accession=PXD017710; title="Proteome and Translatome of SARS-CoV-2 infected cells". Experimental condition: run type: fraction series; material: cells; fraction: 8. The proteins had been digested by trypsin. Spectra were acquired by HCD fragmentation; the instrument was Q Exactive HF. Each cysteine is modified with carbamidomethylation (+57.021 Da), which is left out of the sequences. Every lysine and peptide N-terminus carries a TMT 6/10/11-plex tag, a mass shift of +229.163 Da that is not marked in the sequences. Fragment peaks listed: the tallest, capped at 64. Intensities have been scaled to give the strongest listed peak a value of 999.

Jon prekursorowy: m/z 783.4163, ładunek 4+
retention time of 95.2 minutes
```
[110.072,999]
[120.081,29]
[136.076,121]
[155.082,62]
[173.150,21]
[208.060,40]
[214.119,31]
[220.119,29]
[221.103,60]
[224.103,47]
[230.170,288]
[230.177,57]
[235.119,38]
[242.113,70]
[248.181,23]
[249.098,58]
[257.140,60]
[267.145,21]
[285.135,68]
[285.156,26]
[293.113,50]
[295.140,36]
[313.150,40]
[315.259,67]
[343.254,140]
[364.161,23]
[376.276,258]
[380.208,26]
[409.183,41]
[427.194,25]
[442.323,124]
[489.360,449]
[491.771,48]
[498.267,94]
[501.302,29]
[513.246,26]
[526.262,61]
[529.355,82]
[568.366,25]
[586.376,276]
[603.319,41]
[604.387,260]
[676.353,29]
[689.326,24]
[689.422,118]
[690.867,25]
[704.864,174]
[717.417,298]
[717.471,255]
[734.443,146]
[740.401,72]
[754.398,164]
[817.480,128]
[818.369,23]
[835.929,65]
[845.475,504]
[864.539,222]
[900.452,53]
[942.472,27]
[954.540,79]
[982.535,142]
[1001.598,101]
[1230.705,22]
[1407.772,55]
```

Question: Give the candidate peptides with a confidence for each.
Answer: LVSGMQHPGSAGGVYETTQHFIDIK, firm, 99%

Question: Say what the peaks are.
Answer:
- Imm-H, 110.072
- Imm-F, 120.081
- Imm-Y, 136.076
- internal-PG, 155.082
- internal-GGV, 214.119
- internal-PGS-18, 224.103
- cleaved tag, 230.170
- internal-HP, 235.119
- internal-PGS, 242.113
- internal-HF-28, 257.140
- internal-HF, 285.135
- internal-AGGV, 285.156
- internal-YE, 293.113
- internal-PGSA, 313.150
- a1, 315.259
- b1, 343.254
- y1, 376.276
- internal-PGSAGG, 427.194
- b2, 442.323
- y2, 489.360
- b7(2+), 491.771
- y6(2+), 501.302
- internal-HFID, 513.246
- b3, 529.355
- b4-18, 568.366
- b4, 586.376
- b10-18(2+), 603.319
- y3, 604.387
- b12(2+), 676.353
- a5, 689.422
- b13(2+), 704.864
- b5, 717.417
- y4, 717.471
- b14(2+), 754.398
- a6, 817.480
- b15(2+), 835.929
- b6, 845.475
- y5, 864.539
- b16(2+), 900.452
- a7, 954.540
- b7, 982.535
- y6, 1001.598
- y8, 1230.705

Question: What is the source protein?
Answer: Protein ERGIC-53 (LMAN1, P49257), residues 416 to 440.

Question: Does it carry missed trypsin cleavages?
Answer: Count: 0.

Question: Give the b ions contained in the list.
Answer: b1, b2, b3, b4, b5, b6, b7, b12, b13, b14, b15 and b16.